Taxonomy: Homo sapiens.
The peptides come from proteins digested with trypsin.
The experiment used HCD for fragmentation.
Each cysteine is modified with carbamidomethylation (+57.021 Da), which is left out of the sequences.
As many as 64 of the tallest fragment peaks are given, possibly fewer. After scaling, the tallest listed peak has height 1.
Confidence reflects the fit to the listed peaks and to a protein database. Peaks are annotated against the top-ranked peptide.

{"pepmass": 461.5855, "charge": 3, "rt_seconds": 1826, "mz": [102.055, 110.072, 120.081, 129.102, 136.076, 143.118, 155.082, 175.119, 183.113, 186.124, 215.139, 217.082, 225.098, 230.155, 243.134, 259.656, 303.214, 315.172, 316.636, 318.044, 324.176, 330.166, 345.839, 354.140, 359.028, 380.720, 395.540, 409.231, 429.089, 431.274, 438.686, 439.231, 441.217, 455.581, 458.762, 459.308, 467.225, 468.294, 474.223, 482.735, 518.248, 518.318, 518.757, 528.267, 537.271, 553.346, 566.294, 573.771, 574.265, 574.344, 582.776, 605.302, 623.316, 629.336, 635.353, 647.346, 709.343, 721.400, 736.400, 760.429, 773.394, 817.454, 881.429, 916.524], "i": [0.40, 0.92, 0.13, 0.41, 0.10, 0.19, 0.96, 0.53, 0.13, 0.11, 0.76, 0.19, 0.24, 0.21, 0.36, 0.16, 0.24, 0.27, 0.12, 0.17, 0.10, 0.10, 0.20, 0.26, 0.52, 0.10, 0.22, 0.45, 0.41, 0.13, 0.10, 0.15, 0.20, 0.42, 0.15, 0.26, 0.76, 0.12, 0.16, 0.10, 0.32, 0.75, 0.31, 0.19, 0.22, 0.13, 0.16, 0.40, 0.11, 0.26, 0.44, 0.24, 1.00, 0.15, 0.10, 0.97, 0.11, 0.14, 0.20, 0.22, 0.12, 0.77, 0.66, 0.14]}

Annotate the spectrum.
y1 +R 175.119 | y2 +K 303.214 | y3 +Q 431.274 | y4^2 +S 259.656 | y5 +E 647.346 | y5^2 324.176 | y6 +L 760.429 | y6^2 380.720 | y7 +G 817.454 | y7^2 409.231 | y8 +V 916.524 | y8^2 458.762 | b2 +HS 225.098 | b3 +E 354.140 | b4 +I 467.225 | b5 +V 566.294 | b6 +G 623.316 | b7 +L 736.400 | y5-H2O 629.336 | y5-H2O^2 315.172 | b6-H2O 605.302 | a4 439.231 | p-H2O^3 455.581 | int(EI-CO) 215.139 | int(SE) 217.082 | int(EI) 243.134 | int(SEI) 330.166 | imm. E 102.055 | imm. H 110.072

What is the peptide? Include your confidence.
  HSEIVGLESQKR (confidence 99%)

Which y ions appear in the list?
y1, y2, y3, y4, y5, y6, y7 and y8.

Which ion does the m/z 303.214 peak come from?
m/z 303.214 corresponds to y2, i.e. the last 2 residues (KR), charge 1+.

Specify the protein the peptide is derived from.
Chromodomain-helicase-DNA-binding protein 6 (CHD6, Q8TD26), residues 2644 to 2655.